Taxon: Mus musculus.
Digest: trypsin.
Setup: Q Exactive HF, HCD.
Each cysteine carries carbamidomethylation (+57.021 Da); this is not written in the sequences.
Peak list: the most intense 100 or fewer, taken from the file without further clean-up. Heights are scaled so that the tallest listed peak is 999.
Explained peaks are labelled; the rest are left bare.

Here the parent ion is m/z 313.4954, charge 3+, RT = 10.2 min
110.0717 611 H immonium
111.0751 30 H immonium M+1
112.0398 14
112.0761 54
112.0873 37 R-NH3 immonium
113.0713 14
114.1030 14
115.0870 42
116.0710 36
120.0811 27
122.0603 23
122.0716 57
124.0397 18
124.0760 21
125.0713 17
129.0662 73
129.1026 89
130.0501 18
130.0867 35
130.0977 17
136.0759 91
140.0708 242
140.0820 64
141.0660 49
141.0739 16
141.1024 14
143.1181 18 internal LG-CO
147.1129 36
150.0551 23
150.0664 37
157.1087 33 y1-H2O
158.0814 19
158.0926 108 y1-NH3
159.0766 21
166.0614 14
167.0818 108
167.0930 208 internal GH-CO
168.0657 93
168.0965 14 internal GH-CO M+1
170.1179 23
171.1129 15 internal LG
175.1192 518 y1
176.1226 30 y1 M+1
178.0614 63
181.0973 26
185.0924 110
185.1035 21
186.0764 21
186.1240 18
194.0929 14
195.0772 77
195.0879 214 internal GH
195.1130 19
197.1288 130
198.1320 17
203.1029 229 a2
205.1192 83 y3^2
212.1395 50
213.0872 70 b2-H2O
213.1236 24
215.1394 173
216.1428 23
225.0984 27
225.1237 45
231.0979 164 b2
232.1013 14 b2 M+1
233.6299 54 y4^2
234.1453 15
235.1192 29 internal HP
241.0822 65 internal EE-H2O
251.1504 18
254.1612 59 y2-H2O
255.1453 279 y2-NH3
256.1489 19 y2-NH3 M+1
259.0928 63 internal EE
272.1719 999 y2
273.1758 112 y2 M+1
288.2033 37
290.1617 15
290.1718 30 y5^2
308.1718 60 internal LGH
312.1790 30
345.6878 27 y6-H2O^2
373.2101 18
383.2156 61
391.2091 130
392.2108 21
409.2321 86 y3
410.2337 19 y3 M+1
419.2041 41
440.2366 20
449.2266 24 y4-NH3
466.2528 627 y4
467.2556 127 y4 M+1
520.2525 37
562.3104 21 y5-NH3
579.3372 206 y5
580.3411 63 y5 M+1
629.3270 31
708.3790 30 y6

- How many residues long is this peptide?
  8 residues in total.

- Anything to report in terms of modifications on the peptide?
  No, there is none to report.

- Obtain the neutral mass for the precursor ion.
  Computed: 937.464 Da. Method: (m/z − 1.00728) × 3.

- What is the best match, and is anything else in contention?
  TEELGHPR
Est. probability: 99%

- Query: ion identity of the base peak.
  m/z 272.1719, ion y2, the last 2 residues (PR), charge 1+.

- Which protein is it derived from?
  Inorganic pyrophosphatase 2, mitochondrial (Ppa2, Q91VM9), residues 32 to 39.

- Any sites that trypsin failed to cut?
  Zero.

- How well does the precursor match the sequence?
  The calculated m/z comes out at 313.4945, for an error of +2.8 ppm.